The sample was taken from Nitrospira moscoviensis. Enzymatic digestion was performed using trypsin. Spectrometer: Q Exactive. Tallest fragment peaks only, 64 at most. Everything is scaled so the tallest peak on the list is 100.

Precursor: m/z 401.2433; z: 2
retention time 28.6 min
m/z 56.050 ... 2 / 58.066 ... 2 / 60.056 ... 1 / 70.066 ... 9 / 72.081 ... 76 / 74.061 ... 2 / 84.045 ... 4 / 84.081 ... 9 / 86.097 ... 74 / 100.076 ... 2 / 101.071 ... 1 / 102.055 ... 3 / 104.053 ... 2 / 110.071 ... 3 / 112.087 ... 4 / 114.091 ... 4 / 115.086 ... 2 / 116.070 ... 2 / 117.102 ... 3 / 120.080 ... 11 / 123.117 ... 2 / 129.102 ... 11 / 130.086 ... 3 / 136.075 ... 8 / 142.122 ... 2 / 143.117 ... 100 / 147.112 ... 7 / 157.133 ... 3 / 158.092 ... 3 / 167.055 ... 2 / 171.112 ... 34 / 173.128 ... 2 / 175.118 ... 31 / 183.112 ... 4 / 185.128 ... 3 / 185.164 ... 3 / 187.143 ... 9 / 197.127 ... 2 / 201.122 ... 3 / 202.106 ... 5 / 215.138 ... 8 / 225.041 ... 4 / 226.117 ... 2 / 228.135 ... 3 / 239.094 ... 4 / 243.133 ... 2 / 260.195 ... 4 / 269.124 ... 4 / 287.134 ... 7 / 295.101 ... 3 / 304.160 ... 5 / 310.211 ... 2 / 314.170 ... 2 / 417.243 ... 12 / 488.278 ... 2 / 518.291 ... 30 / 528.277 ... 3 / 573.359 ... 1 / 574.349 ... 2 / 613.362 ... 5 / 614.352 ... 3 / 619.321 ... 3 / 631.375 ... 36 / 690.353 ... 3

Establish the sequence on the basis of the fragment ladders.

Precursor (2+) at m/z 401.2433: neutral mass 800.472 Da.

Reading the y ions from the C-terminus, with water plus a proton (19.018) as the start:
y1 175.118: +156.100 = R
y2 304.160: +129.042 = E
y3 417.243: +113.083 = L/I
y4 518.291: +101.048 = T
y5 631.375: +113.084 = L/I
Spacing between the final y ion and MH+: 170.10 = a gap consistent with A + V, or G + L/I

From these steps alone: <gap 170.10>LTLER. Any L could be I.

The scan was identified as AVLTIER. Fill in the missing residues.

The gap of 170.10 is AV, calculated 170.106.
Whole peptide: calculated 800.476 Da, measured 800.472.

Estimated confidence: 0.98
Interpreted peaks: y1 at 175.118 | y2 at 304.160 | y3 at 417.243 | y4 at 518.291 | y5 at 631.375 | b2 at 171.112 | y1-NH3 at 158.092 | y2-NH3 at 287.134 | y5-H2O at 613.362 | y5-NH3 at 614.352 | a2 at 143.117 | int. LT-CO at 187.143 | int. LT-H2O at 197.127 | int. LT at 215.138 | int. IE at 243.133 | imm(V) at 72.081 | imm(T) at 74.061 | imm(E-H2O) at 84.045 | imm(L/I) at 86.097 | imm(E) at 102.055 | imm(R-NH3) at 112.087